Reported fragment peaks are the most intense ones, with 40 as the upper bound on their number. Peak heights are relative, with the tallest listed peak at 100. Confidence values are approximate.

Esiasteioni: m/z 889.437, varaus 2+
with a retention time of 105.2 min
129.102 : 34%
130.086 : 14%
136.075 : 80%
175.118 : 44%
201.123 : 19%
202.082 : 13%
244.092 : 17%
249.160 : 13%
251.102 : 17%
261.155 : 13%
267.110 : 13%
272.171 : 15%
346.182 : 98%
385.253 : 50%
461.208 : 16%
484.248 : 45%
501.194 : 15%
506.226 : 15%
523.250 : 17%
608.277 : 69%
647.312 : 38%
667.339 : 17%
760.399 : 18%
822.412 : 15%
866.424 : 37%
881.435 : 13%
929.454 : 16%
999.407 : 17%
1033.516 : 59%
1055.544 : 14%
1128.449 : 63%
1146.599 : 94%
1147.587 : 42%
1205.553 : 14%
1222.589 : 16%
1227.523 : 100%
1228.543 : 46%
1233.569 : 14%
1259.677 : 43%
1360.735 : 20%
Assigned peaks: y1-H2O (129.10), y1-NH3 (130.09), imm. Y (136.08), y2-NH3 (201.12), y4 (484.25), b5-H2O (501.19), y5 (647.31), y6 (760.40), y8 (1033.52), y9 (1146.60), y10 (1259.68), y11 (1360.74)
Hits:
* SSNETILC[+57.0215]LLYHEAK: strong, 90%
Modifications: carbamidomethylation on C8
Chemical formula: C77H124N20O26S
Calculated mass: 1776.8716 Da
Share of listed intensity explained: 36%
Cleavages seen: 7 of 14
Source protein: ABCG8 (MEDL_32609, A0A8S3SLC7)
Position in protein: 783-797
Organism: Mytilus edulis

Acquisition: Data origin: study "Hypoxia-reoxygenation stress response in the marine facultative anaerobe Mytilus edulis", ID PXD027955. Origin (species): Mytilus edulis. Peptides were produced with trypsin as the protease. What were the spectra measured on? Q Exactive.